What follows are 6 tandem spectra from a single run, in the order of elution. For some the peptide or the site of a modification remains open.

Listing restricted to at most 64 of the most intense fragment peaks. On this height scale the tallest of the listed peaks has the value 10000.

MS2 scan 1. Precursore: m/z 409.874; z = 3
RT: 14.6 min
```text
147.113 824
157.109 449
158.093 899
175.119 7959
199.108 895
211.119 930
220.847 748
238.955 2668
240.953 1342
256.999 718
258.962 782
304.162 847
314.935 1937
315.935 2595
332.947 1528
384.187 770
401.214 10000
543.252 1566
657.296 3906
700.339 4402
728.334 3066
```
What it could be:
#1 (+57.02)-AREENAVPER: 60%
#2 ARE(+57.02)ENAVPER: 5%
#3 AREE(+57.02)NAVPER: 5%
#4 other: 30%
Same sequence; the site is what is uncertain.
Interpreted peaks (top candidate): 157.109 y1-H2O | 158.093 y1-NH3 | 175.119 y1 | 304.162 y2 | 384.187 y3-NH3 | 401.214 y3 | 543.252 b4 | 657.296 b5 | 700.339 a6 | 728.334 b6

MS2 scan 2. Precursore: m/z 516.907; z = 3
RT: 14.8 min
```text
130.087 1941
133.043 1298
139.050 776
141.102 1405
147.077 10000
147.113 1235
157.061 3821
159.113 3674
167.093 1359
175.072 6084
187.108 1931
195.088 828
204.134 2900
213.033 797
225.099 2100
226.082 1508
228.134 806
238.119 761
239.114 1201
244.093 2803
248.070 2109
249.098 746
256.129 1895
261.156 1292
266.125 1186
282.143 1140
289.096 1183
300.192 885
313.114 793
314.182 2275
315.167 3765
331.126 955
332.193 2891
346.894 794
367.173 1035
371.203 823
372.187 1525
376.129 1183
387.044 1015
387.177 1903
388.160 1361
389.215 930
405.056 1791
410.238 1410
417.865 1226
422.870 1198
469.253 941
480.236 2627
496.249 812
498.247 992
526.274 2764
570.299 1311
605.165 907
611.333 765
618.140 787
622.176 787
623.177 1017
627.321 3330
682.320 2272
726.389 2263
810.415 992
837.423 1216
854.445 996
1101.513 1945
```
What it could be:
#1 SSSSVSC(+57.02)QVTH(+57.02)QGK: 45%
#2 SSSSVSC(+57.02)QVTHQGK(+57.02): 25%
#3 other: 30%
Same sequence; the site is what is uncertain.
Interpreted peaks (top candidate): 130.087 y1-NH3 | 133.043 imm. C(cam) | 147.077 a2 | 147.113 y1 | 157.061 b2-H2O | 175.072 b2 | 187.108 y2-NH3 | 204.134 y2 | 228.134 internal QV | 244.093 b3-H2O | 248.070 internal SC(+57.02) | 289.096 internal C(+57.02)Q | 314.182 y3-H2O | 315.167 y3-NH3 | 331.126 b4-H2O | 332.193 y3 | 376.129 internal SC(+57.02)Q | 526.274 y4 | 627.321 y5 | 726.389 y6 | 837.423 y7-NH3 | 854.445 y7 | 1101.513 y9

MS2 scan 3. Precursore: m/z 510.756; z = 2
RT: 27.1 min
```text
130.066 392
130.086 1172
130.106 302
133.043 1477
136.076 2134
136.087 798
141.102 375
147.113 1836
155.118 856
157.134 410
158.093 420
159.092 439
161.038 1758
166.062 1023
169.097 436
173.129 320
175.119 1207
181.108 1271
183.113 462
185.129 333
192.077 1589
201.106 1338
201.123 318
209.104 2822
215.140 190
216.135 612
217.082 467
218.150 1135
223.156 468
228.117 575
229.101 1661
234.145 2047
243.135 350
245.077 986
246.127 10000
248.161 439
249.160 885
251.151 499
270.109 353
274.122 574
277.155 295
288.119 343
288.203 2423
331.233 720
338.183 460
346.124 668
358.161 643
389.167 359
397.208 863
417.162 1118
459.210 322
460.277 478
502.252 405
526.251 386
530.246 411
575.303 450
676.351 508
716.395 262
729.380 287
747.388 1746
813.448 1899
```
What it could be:
#1 C(+57.02)IATDELAK: 99%
Intensity explained: 40%
Organism: Equus caballus
Order not fixed by the main ion series: C1-I2
Interpreted peaks: 130.086 y1-NH3 | 133.043 a1 | 147.113 y1 | 201.123 y2-NH3 | 218.150 y2 | 246.127 a2 | 270.109 internal ATD-H2O | 274.122 b2 | 288.119 internal ATD | 331.233 y3 | 346.124 internal TDE | 358.161 internal DEL | 417.162 internal ATDE | 459.210 internal TDEL | 460.277 y4 | 575.303 y5 | 676.351 y6 | 729.380 y7-H2O | 747.388 y7

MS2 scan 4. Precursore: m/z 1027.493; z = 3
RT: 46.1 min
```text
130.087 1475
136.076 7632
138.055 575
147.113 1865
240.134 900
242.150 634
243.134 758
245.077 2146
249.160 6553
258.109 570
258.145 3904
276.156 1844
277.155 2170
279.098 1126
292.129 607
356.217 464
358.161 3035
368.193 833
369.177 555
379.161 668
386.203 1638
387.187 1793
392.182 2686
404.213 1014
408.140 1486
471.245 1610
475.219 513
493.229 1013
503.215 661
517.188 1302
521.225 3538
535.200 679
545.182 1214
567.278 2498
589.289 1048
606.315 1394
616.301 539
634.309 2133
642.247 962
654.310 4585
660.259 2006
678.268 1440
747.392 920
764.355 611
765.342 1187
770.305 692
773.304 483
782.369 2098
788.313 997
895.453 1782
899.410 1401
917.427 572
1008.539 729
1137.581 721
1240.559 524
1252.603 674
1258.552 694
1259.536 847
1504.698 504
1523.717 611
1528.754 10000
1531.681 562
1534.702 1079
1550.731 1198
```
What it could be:
#1 AAAC(+57.02)FLLSAGDYAC(+57.02)ADGSVRKGTTANYLR as its M+1 isotope: 50%
#2 AAAC(+57.02)FLLSAGDYAC(+57.02)ADGSVRKGTTAN(+0.98)YLR: 10%
#3 DGKPVESGFTTEEVQPQNKESWPVTYK: 5%
#4 other: 35%
Interpreted peaks (top candidate): 136.076 imm. Y | 503.215 b5-H2O | 521.225 b5 | 616.301 b6-H2O | 634.309 b6 | 747.392 b7 | 895.453 y8 | 1240.559 b12 | 1504.698 y28++

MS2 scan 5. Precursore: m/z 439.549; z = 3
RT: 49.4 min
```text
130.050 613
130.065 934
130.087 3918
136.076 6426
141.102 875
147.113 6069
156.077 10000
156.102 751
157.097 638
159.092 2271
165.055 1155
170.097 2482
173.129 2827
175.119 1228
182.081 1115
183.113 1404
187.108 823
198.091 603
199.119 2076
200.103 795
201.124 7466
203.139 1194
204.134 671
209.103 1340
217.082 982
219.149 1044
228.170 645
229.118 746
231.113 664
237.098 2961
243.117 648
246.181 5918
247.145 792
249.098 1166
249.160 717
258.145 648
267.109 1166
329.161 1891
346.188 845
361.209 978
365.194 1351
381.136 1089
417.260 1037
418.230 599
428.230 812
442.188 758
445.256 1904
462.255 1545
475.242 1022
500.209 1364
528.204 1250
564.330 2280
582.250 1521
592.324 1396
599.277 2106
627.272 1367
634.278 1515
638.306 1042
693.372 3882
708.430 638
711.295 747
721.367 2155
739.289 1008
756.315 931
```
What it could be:
#1 DLQFVEVTDVK, carrying an aluminium ion in place of three protons (+23.958 Da) at an undetermined site: 90%
Organism: Equus caballus
Interpreted peaks: 130.087 y1-NH3 | 147.113 y1 | 228.170 y2-H2O | 246.181 y2 | 361.209 y3 | 381.136 b3 | 462.255 y4 | 500.209 a4 | 528.204 b4 | 599.277 a5 | 627.272 b5 | 739.289 b6-NH3 | 756.315 b6

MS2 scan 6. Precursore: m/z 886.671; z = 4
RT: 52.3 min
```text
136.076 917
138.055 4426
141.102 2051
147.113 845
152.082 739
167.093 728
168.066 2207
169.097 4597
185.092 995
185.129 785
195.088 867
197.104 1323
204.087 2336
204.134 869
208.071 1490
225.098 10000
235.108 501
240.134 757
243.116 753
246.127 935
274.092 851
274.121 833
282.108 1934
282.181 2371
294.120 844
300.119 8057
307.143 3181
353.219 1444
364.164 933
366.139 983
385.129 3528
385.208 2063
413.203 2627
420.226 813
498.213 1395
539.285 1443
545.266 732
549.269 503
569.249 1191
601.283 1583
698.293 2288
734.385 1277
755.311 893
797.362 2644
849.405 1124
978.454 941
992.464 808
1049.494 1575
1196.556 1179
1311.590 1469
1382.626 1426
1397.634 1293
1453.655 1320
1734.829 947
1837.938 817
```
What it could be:
#1 SHC(+57.02)IAEVKEDDLPSDLPALAADFAEDK(+57.02)EIC(+57.02)K: 85%
#2 other: 15%
Intensity explained: 72%
Organism: Equus caballus
Order not fixed by the main ion series: S1-H2, K8-L12, P13-L16, P17-L19
Interpreted peaks: 141.102 internal PA-CO | 147.113 y1 | 169.097 internal PA | 185.092 internal PS | 185.129 internal IA | 197.104 a2 | 225.098 b2 | 246.127 internal C(+57.02)I-CO | 274.121 internal C(+57.02)I | 282.108 internal PSD-H2O | 282.181 internal LPA | 300.119 internal PSD | 307.143 y2 | 353.219 internal PALA | 385.129 b3 | 413.203 internal DLPS | 420.226 y3 | 498.213 b4 | 539.285 internal PALAAD | 549.269 y4 | 569.249 b5 | 698.293 b6 | 734.385 y5 | 797.362 b7 | 849.405 y6 | 978.454 y7 | 992.464 y26+++ | 1049.494 y8 | 1196.556 y9 | 1311.590 y10 | 1382.626 y11 | 1397.634 b12 | 1453.655 y12 | 1734.829 y15

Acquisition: This one is from Equus caballus. Sample conditions: material: synovial fluid; health: osteochondrosis; extract: ProteoMiner low-abundance protein enrichment, on-bead tryptic digest. Proteins were cut into peptides with trypsin. Run on Q Exactive.